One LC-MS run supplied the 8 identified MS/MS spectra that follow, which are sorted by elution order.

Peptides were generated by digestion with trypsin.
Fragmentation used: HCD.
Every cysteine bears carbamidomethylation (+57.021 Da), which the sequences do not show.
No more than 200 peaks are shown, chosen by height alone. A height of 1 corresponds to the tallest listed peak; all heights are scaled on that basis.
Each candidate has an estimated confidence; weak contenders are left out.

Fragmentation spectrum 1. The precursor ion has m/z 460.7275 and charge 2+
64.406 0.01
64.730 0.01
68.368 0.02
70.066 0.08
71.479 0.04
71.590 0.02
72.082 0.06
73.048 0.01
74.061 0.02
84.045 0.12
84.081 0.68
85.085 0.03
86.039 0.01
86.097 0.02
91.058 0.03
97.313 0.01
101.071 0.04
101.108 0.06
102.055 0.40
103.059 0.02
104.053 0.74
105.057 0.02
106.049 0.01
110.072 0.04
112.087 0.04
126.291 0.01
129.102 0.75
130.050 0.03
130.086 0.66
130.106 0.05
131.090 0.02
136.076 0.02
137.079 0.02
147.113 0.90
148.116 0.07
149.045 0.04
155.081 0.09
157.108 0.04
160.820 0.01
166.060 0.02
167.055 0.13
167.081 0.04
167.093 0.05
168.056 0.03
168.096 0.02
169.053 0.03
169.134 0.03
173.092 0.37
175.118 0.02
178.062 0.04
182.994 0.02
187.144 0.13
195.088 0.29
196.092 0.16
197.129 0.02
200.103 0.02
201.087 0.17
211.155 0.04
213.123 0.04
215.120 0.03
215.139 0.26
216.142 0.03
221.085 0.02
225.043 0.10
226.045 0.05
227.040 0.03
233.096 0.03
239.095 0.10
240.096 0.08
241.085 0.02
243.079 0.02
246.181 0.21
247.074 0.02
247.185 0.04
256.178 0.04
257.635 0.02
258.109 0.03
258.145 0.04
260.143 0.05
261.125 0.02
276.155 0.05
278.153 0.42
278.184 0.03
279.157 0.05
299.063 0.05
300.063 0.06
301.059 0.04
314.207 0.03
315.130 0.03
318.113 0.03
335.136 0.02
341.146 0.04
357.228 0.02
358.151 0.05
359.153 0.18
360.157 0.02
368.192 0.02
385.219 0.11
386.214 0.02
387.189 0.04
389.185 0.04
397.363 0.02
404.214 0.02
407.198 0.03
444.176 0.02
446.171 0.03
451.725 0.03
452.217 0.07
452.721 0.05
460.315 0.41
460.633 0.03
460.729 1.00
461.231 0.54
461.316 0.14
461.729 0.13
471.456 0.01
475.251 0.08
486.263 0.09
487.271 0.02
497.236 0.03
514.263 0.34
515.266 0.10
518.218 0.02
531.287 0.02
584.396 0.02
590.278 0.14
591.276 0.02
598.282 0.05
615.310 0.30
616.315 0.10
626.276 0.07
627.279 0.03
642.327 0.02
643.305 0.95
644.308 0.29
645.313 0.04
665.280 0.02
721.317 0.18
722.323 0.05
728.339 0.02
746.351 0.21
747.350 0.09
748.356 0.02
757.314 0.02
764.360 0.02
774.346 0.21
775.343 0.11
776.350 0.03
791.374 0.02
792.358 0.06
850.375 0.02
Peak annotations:
147.113,y1 +K
278.153,y2 +M
407.198,y3 +E
665.280,y5 +EE
256.178,b2 +RV
385.219,b3 +E
514.263,b4 +E
257.635,b4^2
643.305,b5 +E
774.346,b6 +M
129.102,y1-18
130.086,y1-17
260.143,y2-18
261.125,y2-17
389.185,y3-18
368.192,b3-17
497.236,b4-17
626.276,b5-17
757.314,b6-17
357.228,a3
615.310,a5
746.351,a6
451.725,prec-18^2
452.217,prec-17^2
460.729,prec^2
72.082,imm V
84.045,imm E-18
84.081,imm K-17
101.108,imm K
102.055,imm E
104.053,imm M
112.087,imm R-17
85.085,imm K-17 M+1
103.059,imm E M+1
105.057,imm M M+1
130.106,y1-18 M+1
131.090,y1-17 M+1
148.116,y1 M+1
279.157,y2 M+1
452.721,prec-17^2 M+1
461.231,prec^2 M+1
461.729,prec^2 M+2
515.266,b4 M+1
616.315,a5 M+1
627.279,b5-17 M+1
644.308,b5 M+1
645.313,b5 M+2
747.350,a6 M+1
748.356,a6 M+2
775.343,b6 M+1
776.350,b6 M+2
Call: RVEEEMK
ID confidence: 0.90
Probable co-eluting peptide: AEMDAQEK, charge 2, m/z 461.20; its peaks: b2 201.087, y2 276.155, y3 404.214, y4 475.251, y5 590.278, y6 721.317

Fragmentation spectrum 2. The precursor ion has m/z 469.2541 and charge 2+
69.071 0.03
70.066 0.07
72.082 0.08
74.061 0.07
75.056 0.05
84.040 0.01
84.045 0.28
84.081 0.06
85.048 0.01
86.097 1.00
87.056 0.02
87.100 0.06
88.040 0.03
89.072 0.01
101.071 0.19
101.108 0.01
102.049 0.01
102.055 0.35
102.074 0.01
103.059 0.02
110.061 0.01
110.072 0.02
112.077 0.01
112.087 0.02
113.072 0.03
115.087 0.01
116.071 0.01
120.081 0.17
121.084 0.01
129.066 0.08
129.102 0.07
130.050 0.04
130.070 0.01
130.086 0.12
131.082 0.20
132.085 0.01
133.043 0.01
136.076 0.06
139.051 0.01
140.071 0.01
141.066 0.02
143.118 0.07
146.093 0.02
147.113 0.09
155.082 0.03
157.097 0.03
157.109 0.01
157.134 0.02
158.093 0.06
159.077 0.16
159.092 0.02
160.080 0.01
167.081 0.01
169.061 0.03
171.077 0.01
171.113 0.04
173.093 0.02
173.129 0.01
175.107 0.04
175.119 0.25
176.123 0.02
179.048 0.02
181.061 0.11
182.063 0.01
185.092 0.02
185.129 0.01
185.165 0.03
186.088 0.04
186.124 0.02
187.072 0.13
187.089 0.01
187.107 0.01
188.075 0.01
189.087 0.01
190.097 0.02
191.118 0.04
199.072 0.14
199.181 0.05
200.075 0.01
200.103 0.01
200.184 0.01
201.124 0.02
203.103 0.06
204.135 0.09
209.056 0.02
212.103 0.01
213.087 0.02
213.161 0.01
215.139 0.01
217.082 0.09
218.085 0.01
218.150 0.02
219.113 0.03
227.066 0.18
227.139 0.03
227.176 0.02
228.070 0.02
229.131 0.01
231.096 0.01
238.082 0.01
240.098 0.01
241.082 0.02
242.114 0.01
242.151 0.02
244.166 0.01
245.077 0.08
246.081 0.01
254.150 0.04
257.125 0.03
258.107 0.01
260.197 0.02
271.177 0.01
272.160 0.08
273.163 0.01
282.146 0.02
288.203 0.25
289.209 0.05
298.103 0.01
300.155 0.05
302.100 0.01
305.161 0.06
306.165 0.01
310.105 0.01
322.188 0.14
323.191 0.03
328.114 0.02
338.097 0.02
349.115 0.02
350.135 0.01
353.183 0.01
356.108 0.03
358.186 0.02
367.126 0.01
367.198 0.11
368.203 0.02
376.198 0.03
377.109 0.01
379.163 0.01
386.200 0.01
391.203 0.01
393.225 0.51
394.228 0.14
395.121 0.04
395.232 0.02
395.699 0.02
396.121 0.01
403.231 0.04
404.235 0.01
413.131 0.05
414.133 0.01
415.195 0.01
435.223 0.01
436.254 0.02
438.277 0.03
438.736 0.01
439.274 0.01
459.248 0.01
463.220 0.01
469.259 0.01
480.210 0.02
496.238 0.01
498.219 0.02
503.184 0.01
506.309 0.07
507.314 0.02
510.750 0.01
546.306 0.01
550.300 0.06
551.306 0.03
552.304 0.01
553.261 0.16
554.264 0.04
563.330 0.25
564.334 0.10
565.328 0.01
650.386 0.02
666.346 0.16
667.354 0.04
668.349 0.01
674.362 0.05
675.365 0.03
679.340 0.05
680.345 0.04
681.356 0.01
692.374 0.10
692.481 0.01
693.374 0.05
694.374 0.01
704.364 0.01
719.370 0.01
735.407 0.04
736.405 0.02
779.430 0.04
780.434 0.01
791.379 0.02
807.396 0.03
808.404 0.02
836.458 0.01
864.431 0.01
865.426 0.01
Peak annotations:
147.113,y1 +K
204.135,y2 +G
367.198,y3 +Y
496.238,y4 +E
553.261,y5 +G
666.346,y6 +L
779.430,y7 +I
159.077,b2 +SA
272.160,b3 +I
129.102,y1-18
130.086,y1-17
186.124,y2-18
187.107,y2-17
141.066,b2-18
254.150,b3-18
131.082,a2
244.166,a3
282.146,internal-LGE-18
300.155,internal-LGE
350.135,internal-GEY
463.220,internal-LGEY
84.045,imm E-18
84.081,imm K-17
86.097,imm L/I
101.108,imm K
102.055,imm E
136.076,imm Y
85.048,imm E-18 M+1
87.100,imm L/I M+1
103.059,imm E M+1
132.085,a2 M+1
160.080,b2 M+1
273.163,b3 M+1
368.203,y3 M+1
554.264,y5 M+1
667.354,y6 M+1
780.434,y7 M+1
Call: SAILGEYGK
ID confidence: 0.99
Probable co-eluting peptide: AGQEFDLR, charge 2, m/z 468.23; its peaks: b2 129.066, y1 175.119, b3 257.125, y2 288.203, y3 403.231, y4 550.300, y5 679.340, y6 807.396

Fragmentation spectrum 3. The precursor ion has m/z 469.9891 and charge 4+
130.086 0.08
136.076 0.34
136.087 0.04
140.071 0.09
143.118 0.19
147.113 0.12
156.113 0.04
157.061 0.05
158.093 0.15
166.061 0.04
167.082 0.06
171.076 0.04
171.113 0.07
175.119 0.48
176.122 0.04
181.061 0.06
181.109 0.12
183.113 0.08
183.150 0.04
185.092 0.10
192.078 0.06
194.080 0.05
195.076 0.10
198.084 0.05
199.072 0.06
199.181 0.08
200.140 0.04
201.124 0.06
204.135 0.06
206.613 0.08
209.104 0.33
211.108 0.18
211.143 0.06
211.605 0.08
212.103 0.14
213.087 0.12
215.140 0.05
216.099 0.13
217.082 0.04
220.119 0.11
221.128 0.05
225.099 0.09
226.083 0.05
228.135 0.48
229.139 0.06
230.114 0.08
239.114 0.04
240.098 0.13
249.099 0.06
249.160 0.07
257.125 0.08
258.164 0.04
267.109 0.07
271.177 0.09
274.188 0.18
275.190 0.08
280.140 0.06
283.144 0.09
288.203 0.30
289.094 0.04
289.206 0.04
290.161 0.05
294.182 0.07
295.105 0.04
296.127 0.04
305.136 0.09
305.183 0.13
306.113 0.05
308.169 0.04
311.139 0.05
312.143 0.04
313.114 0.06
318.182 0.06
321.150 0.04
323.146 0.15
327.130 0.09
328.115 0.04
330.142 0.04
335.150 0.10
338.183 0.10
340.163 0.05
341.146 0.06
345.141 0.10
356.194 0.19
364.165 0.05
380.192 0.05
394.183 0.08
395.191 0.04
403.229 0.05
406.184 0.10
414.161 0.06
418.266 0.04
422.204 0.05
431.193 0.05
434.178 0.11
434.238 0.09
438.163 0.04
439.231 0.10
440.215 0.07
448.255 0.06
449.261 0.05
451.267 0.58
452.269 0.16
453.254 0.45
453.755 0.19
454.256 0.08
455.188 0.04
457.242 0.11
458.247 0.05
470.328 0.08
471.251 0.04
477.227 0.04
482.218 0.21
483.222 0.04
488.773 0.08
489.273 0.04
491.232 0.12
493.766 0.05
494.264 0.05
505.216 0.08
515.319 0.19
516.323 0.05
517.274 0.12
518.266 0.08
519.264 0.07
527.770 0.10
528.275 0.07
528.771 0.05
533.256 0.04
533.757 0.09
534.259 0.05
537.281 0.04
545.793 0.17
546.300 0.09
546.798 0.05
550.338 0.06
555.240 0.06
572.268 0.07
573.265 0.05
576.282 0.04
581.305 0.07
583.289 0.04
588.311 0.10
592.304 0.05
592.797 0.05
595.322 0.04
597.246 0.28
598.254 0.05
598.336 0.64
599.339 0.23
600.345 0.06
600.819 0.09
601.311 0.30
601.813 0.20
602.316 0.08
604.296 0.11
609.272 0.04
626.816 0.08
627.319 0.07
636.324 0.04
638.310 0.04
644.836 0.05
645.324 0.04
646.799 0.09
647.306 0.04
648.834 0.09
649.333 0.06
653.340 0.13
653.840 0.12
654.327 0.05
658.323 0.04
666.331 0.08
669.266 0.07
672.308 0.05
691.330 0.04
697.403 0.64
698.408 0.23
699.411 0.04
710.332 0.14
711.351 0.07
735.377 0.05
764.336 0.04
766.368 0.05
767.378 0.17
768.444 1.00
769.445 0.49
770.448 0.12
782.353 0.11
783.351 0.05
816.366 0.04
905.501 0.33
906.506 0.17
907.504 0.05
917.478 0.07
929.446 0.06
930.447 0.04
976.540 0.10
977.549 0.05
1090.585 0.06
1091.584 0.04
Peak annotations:
175.119,y1 +R
288.203,y2 +L
451.267,y3 +Y
598.336,y4 +F
697.403,y5 +V
768.444,y6 +A
905.501,y7 +H
453.254,y7^2
976.540,y8 +A
488.773,y8^2
1090.585,y9 +N
545.793,y9^2
653.340,y11^2 +SQ
228.135,b2 +VQ
356.194,b3 +Q
457.242,b4 +T
572.268,b5 +D
158.093,y1-17
271.177,y2-17
434.238,y3-17
581.305,y4-17
537.281,y9-17^2
601.311,y10-17^2
211.108,b2-17
338.183,b3-18
439.231,b4-18
440.215,b4-17
555.240,b5-17
200.140,a2
143.118,internal-AV-28
171.113,internal-AV
181.109,internal-AH-28
199.072,internal-TD-18
209.104,internal-AH
212.103,internal-QT-18
216.099,internal-SQ
217.082,internal-TD
230.114,internal-QT
257.125,internal-QQ
280.140,internal-AHA
283.144,internal-FY-28
311.139,internal-FY
318.182,internal-AVF
323.146,internal-NAH
327.130,internal-QTD-18
330.142,internal-SQN
345.141,internal-QTD
394.183,internal-NAHA
136.076,imm Y
176.122,y1 M+1
229.139,b2 M+1
289.206,y2 M+1
452.269,y3 M+1
453.755,y7^2 M+1
454.256,y7^2 M+2
458.247,b4 M+1
489.273,y8^2 M+1
546.300,y9^2 M+1
546.798,y9^2 M+2
599.339,y4 M+1
600.345,y4 M+2
601.813,y10-17^2 M+1
602.316,y10-17^2 M+2
653.840,y11^2 M+1
698.408,y5 M+1
699.411,y5 M+2
769.445,y6 M+1
770.448,y6 M+2
906.506,y7 M+1
907.504,y7 M+2
977.549,y8 M+1
1091.584,y9 M+1
Call: VQQTDSQNAHAVFYLR
ID confidence: 0.99

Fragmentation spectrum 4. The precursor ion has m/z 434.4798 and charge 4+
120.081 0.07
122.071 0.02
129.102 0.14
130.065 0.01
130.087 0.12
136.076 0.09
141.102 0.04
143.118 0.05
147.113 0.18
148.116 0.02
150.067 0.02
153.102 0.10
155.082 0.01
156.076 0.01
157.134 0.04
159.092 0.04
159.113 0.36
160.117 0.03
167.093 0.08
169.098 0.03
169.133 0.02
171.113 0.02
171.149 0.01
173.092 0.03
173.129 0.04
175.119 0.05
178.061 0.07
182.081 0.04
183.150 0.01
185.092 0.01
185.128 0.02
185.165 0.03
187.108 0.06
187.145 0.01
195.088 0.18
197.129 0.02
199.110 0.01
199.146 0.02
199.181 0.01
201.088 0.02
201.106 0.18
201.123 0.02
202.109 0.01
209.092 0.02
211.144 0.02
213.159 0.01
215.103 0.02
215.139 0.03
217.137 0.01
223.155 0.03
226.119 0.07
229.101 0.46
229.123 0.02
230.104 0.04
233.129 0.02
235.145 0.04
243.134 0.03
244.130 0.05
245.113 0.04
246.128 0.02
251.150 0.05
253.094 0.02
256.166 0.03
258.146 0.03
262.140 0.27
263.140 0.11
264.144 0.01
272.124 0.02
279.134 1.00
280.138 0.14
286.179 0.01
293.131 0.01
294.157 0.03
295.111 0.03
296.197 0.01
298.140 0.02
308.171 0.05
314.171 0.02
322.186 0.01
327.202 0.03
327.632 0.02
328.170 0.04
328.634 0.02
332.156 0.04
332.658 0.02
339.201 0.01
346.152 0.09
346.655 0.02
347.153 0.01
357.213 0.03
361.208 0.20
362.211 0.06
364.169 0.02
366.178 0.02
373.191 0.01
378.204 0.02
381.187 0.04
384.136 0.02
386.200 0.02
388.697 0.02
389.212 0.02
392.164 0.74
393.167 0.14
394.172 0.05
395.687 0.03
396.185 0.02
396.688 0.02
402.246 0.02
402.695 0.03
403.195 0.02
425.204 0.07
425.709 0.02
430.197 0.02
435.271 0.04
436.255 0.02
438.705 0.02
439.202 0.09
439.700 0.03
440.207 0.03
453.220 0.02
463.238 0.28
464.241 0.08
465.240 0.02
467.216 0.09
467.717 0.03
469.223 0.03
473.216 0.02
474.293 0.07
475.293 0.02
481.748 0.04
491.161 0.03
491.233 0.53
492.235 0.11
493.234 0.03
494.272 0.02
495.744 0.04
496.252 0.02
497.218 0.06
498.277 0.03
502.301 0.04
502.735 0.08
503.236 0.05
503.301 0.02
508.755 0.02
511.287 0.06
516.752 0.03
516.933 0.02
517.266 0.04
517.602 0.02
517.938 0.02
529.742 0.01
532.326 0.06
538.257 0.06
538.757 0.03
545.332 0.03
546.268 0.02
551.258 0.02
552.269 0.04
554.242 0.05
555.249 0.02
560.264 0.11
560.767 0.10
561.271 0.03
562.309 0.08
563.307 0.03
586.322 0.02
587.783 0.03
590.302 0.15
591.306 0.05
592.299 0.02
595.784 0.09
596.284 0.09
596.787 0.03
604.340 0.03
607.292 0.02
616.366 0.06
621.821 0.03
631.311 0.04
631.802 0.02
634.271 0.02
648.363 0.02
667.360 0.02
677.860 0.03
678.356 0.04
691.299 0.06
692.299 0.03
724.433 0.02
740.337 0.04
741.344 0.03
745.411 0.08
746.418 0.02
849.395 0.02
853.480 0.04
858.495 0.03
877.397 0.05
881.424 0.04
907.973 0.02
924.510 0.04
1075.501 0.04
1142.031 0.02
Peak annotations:
147.113,y1 +K
262.140,y2 +D
361.208,y3 +V
474.293,y4 +I
545.332,y5 +A
616.366,y6 +A
745.411,y7 +E
858.495,y8 +L
498.277,y9^2 +H
677.860,y12^2 +IMD
516.933,y14^3 +GH
187.108,b2 +SV
244.130,b3 +G
381.187,b4 +H
494.272,b5 +I
740.337,b7 +MD
877.397,b8 +H
439.202,b8^2
495.744,b9^2 +L
560.264,b10^2 +E
595.784,b11^2 +A
631.311,b12^2 +A
129.102,y1-18
130.087,y1-17
245.113,y2-17
169.098,b2-18
226.119,b3-18
430.197,b8-18^2
551.258,b10-18^2
159.113,a2
256.166,internal-AAI
272.124,internal-EAA
294.157,internal-VGH
308.171,internal-GHI
314.171,internal-LEA
366.178,internal-DHL
384.136,internal-MDH
497.218,internal-HIMD
148.116,y1 M+1
160.117,a2 M+1
362.211,y3 M+1
439.700,b8^2 M+1
475.293,y4 M+1
517.266,y14^3 M+1
517.602,y14^3 M+2
517.938,y14^3 M+3
560.767,b10^2 M+1
561.271,b10^2 M+2
596.284,b11^2 M+1
596.787,b11^2 M+2
741.344,b7 M+1
746.418,y7 M+1
Call: SVGHIMDHLEAAIVDK
ID confidence: 0.99

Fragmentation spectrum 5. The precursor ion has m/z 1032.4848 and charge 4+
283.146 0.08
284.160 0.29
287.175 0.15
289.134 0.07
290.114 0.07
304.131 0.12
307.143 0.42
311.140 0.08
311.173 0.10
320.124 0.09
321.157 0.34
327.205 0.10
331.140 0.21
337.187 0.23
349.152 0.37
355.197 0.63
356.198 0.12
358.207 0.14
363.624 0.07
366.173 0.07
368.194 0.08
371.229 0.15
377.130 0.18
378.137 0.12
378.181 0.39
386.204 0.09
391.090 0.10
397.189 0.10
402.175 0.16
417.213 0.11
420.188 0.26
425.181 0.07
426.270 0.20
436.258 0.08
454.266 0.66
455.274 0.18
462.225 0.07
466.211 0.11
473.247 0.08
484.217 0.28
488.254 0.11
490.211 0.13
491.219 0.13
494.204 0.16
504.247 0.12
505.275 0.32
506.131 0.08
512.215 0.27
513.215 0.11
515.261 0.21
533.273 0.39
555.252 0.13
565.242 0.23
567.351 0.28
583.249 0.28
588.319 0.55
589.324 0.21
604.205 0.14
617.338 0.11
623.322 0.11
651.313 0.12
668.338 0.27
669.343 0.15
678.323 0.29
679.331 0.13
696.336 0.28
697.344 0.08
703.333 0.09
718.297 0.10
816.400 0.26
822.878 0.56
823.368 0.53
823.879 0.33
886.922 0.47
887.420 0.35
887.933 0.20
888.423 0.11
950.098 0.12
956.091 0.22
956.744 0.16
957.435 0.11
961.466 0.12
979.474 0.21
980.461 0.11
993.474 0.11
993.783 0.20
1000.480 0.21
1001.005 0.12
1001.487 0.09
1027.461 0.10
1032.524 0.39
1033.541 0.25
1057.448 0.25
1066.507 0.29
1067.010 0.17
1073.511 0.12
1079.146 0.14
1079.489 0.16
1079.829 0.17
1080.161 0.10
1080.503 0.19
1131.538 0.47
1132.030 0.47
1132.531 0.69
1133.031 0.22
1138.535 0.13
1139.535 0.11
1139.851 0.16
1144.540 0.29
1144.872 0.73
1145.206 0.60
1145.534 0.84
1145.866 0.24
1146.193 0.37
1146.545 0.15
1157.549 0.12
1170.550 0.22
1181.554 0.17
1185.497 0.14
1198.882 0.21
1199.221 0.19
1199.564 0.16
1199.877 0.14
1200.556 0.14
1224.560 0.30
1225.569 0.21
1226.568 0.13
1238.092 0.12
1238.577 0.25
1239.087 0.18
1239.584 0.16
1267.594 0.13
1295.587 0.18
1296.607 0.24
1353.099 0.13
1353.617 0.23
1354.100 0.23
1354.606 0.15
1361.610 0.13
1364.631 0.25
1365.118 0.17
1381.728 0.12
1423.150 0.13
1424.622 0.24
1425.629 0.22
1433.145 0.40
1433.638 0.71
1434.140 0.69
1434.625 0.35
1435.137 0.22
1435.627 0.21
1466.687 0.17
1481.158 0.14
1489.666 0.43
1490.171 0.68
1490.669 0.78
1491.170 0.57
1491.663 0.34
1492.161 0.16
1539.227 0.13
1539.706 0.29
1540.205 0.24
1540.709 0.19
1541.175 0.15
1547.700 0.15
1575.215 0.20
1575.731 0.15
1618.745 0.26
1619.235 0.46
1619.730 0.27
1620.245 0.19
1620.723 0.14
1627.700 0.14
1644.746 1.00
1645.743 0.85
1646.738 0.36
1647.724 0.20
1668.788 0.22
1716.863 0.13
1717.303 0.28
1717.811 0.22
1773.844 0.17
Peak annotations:
307.143,y2 +CK
378.181,y3 +A
588.319,y5 +PL
816.400,y8 +GGN
1224.560,y12
1361.610,y13 +H
1547.700,y15 +GE
1644.746,y16 +P
822.878,y16^2
886.922,y17^2 +K
1000.480,y19^2 +NI
1131.538,y21^2 +MM
1238.092,y23^2 +NV
1295.587,y24^2 +D
1353.099,y25^2 +D
1433.145,y26^2 +C
1489.666,y27^2 +L
1539.227,y28^2 +V
1079.146,y30^3 +SA
1144.540,y32^3 +PV
1198.882,y33^3 +Y
386.204,b5
533.273,b6 +F
696.336,b7 +Y
979.474,b10 +PVS
289.134,y2-18
290.114,y2-17
1627.700,y16-17
1424.622,y26-17^2
1481.158,y27-17^2
311.173,b4-18
368.194,b5-18
515.261,b6-18
678.323,b7-18
961.466,b10-18
358.207,a5
505.275,a6
668.338,a7
284.160,internal-PVS
349.152,internal-SGGF
355.197,internal-PVSA
371.229,internal-SAVL
377.130,internal-MMN
391.090,internal-CDD
425.181,internal-GGFY
454.266,internal-PVSAV
567.351,internal-PVSAVL
356.198,internal-PVSA M+1
455.274,internal-PVSAV M+1
589.324,y5 M+1
669.343,a7 M+1
679.331,b7-18 M+1
697.344,b7 M+1
887.420,y17^2 M+1
1079.489,y30^3 M+1
1079.829,y30^3 M+2
1080.161,y30^3 M+3
1132.030,y21^2 M+1
1132.531,y21^2 M+2
1133.031,y21^2 M+3
1144.872,y32^3 M+1
1145.206,y32^3 M+2
1145.534,y32^3 M+3
1199.221,y33^3 M+1
1199.564,y33^3 M+2
1225.569,y12 M+1
1226.568,y12 M+2
1433.638,y26^2 M+1
1434.140,y26^2 M+2
1490.171,y27^2 M+1
1490.669,y27^2 M+2
1491.170,y27^2 M+3
1645.743,y16 M+1
1646.738,y16 M+2
Call: ALSGGFYPVSAVLCDDNVMMNIKPGEHGSTYGGNPLACK
ID confidence: 0.99

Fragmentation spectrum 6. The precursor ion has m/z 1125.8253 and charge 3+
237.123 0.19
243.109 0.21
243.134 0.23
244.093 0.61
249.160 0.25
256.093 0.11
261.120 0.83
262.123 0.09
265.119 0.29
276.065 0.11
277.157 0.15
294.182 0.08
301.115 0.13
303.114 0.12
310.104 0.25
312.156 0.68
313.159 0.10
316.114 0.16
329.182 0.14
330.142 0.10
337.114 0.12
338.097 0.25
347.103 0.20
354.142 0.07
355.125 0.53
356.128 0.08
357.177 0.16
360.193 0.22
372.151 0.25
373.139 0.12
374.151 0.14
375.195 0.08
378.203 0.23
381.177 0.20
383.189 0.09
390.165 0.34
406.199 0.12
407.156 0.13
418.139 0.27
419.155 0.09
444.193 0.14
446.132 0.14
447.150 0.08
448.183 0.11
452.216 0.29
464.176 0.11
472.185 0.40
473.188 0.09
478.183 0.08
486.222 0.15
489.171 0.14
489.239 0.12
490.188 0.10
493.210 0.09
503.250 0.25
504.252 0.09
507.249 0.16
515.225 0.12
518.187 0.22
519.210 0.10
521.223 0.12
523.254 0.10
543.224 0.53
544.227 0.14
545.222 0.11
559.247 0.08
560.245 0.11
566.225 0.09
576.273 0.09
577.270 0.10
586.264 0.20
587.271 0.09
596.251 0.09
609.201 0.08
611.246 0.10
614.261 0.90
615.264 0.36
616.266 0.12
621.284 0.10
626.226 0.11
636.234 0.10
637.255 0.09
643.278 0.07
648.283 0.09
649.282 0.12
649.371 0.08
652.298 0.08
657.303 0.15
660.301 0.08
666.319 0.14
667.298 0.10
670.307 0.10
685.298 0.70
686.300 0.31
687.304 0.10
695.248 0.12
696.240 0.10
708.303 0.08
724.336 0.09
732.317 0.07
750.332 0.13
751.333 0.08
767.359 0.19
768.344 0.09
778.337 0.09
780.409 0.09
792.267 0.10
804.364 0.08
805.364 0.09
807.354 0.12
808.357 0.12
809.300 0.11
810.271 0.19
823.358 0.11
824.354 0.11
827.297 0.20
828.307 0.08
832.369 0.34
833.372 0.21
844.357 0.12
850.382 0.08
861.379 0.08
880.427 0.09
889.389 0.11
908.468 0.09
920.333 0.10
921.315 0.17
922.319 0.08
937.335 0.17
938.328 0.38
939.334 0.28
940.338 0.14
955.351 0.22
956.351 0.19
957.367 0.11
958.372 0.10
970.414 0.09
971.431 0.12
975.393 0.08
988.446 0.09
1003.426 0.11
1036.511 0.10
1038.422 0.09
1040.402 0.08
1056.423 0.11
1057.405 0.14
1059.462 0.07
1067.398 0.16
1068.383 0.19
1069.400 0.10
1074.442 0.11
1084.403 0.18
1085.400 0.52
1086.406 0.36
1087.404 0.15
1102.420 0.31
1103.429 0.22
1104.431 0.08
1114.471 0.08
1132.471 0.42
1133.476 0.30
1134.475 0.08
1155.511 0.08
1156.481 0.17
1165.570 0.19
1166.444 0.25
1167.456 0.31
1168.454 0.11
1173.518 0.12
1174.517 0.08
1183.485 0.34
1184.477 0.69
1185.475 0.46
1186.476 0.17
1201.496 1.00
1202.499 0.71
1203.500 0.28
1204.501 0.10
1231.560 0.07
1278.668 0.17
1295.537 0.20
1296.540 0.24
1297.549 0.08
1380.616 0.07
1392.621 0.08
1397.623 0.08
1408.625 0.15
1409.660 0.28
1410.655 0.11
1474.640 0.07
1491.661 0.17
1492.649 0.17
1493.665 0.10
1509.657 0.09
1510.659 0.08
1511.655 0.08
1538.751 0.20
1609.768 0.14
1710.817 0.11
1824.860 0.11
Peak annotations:
261.120,y2 +NQ
390.165,y3 +E
503.250,y4 +I
666.319,y5 +Y
767.359,y6 +T
880.427,y7 +I
626.226,b5
827.297,b7 +SN
955.351,b8 +Q
1102.420,b9 +F
1201.496,b10 +V
1397.623,b12 +PV
243.109,y2-18
244.093,y2-17
372.151,y3-18
373.139,y3-17
486.222,y4-17
649.282,y5-17
750.332,y6-17
1155.511,y9-17
446.132,b4-17
609.201,b5-17
695.248,b6-18
696.240,b6-17
809.300,b7-18
810.271,b7-17
937.335,b8-18
938.328,b8-17
1084.403,b9-18
1085.400,b9-17
1183.485,b10-18
1184.477,b10-17
1380.616,b12-17
301.115,internal-GNE
303.114,internal-CAA
312.156,internal-PVD
330.142,internal-SNQ
347.103,internal-DCA
357.177,internal-IEN
360.193,internal-YIT-18
374.151,internal-CAAA
378.203,internal-YIT
406.199,internal-EYI
407.156,internal-NEY
418.139,internal-DCAA
448.183,internal-FGNE
464.176,internal-GNEY
472.185,internal-PVDC
507.249,internal-EYIT
543.224,internal-PVDCA
614.261,internal-PVDCAA
262.123,y2 M+1
313.159,internal-PVD M+1
473.188,internal-PVDC M+1
504.252,y4 M+1
544.227,internal-PVDCA M+1
615.264,internal-PVDCAA M+1
616.266,internal-PVDCAA M+2
751.333,y6-17 M+1
828.307,b7 M+1
939.334,b8-17 M+1
940.338,b8-17 M+2
956.351,b8 M+1
1086.406,b9-17 M+1
1087.404,b9-17 M+2
1103.429,b9 M+1
1104.431,b9 M+2
1185.475,b10-17 M+1
1186.476,b10-17 M+2
1202.499,b10 M+1
1203.500,b10 M+2
1204.501,b10 M+3
Call: QSSCYSNQFVPVDCAAAFGNEYITYIENQ
ID confidence: 0.90

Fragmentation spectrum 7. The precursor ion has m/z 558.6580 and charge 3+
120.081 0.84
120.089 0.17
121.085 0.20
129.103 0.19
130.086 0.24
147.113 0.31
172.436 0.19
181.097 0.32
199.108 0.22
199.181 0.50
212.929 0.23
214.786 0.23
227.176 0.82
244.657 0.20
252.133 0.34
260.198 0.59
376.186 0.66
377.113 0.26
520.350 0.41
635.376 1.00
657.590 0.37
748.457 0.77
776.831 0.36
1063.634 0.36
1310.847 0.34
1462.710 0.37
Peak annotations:
147.113,y1 +K
260.198,y2 +L
520.350,y4 +FI
635.376,y5 +D
748.457,y6 +I
227.176,b2 +LL
129.103,y1-18
130.086,y1-17
199.181,a2
181.097,internal-PT-18
199.108,internal-PT
376.186,internal-IDF
120.081,imm F
121.085,imm F M+1
Call: LLLPTAEGMIDFILK
ID confidence: 0.90

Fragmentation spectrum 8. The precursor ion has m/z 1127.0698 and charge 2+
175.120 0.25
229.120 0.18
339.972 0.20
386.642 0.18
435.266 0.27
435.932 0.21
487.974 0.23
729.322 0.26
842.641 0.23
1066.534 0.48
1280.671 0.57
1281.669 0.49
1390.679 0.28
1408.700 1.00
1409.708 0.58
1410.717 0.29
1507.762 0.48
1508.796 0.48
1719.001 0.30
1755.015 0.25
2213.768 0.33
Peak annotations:
175.120,y1 +R
435.266,y3 +FL
1066.534,y8
1280.671,y10 +TL
1408.700,y11 +Q
1507.762,y12 +V
229.120,b2 +ID
1390.679,y11-18
729.322,b6-17
1281.669,y10 M+1
1409.708,y11 M+1
1410.717,y11 M+2
Call: IDFQNQVQTLMEELEFLR
ID confidence: 0.90